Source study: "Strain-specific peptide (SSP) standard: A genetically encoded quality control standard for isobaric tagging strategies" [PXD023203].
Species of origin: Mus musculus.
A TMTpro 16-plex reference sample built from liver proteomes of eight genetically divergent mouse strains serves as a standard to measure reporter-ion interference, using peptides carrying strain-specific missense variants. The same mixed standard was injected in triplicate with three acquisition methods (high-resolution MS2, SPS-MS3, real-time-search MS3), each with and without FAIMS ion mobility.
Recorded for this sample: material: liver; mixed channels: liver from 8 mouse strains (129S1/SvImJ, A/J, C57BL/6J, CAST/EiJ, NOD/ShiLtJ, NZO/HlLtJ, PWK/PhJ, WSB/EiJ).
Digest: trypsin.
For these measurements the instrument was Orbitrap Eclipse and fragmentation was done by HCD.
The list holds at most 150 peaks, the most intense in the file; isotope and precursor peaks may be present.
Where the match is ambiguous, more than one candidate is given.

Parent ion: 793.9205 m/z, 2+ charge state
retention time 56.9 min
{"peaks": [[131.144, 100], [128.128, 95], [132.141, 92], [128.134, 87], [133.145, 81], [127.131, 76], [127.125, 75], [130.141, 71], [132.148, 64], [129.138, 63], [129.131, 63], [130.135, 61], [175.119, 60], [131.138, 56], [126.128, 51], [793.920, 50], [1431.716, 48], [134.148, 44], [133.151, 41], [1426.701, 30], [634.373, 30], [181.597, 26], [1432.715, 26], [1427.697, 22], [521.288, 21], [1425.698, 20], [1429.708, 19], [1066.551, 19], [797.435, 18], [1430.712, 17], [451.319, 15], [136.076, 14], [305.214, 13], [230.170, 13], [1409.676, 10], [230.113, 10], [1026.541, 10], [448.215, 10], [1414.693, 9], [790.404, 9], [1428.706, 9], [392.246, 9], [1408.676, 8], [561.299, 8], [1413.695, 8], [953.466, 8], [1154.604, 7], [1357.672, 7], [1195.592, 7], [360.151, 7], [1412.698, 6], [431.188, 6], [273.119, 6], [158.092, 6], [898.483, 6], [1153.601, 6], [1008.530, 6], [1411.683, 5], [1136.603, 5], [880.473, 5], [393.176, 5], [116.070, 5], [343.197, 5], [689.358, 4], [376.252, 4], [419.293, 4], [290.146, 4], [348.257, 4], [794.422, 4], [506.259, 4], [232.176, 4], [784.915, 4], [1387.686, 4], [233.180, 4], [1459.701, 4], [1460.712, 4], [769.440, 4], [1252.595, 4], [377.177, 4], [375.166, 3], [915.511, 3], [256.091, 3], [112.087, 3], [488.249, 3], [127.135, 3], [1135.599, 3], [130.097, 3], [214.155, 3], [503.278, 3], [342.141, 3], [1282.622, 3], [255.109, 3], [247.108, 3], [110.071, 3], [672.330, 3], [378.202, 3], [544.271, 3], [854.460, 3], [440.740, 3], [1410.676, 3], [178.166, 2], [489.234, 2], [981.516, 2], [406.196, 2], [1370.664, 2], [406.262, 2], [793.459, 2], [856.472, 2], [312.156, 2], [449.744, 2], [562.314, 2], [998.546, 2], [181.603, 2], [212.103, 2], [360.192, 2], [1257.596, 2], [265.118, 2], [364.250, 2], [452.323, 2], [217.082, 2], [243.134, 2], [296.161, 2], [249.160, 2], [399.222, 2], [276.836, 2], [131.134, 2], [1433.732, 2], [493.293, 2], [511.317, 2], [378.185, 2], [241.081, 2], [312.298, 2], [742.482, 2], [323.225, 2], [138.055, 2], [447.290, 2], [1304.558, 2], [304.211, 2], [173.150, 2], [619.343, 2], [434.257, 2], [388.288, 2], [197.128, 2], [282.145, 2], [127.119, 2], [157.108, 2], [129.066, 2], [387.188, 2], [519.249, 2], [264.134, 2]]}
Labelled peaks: 112.087 immonium R-NH3; 126.128 reporter; 127.119 reporter; 127.125 reporter; 127.131 reporter; 127.135 reporter; 128.128 reporter; 128.134 reporter; 129.131 reporter; 129.138 reporter; 130.135 reporter; 130.141 reporter; 131.134 reporter; 131.138 reporter; 131.144 reporter; 132.141 reporter; 132.148 reporter; 133.145 reporter; 133.151 reporter; 134.148 reporter; 136.076 immonium Y; 157.108 y1-H2O; 158.092 y1-NH3; 175.119 y1; 212.103 int(TQ-H2O); 230.113 int(TQ); 243.134 int(EL); 247.108 int(YT-H2O); 265.118 int(YT); 273.119 y2-NH3; 290.146 y2; 305.214 whole tag; 343.197 int(TQI); 360.151 y3-NH3; 360.192 int(LYT-H2O); 364.250 a1; 375.166 int(YTQ-H2O); 377.177 y3; 378.202 int(LYT); 387.188 int(IASD); 392.246 b1; 393.176 int(YTQ); 406.196 int(ELY); 431.188 y4-NH3; 448.215 y4; 493.293 a2; 503.278 b2-H2O; 506.259 int(LYTQ); 521.288 b2; 544.271 y5-NH3; 561.299 y5; 634.373 b3; 672.330 y6-NH3; 689.358 y6; 769.440 a4; 784.915 precursor-H2O^2+; 790.404 y7; 793.920 precursor^2+; 794.422 precursor^2+ M+1; 797.435 b4; 880.473 b5-H2O; 898.483 b5; 953.466 y8; 998.546 a6; 1008.530 b6-H2O; 1026.541 b6; 1066.551 y9; 1195.592 y10
Likeliest peptide: (tmtpro)-SELYTQIASDR, high, 99%
PTMs: a TMTpro tag on the N-terminus
Monoisotopic mass: 1585.8272 Da
Protein: Peroxisomal succinyl-coenzyme A thioesterase (Acot4, Q8BWN8)
Residues: 331-341
Organism: Mus musculus
Precursor neutral mass: 1585.826 Da
Residues the ladder does not order: none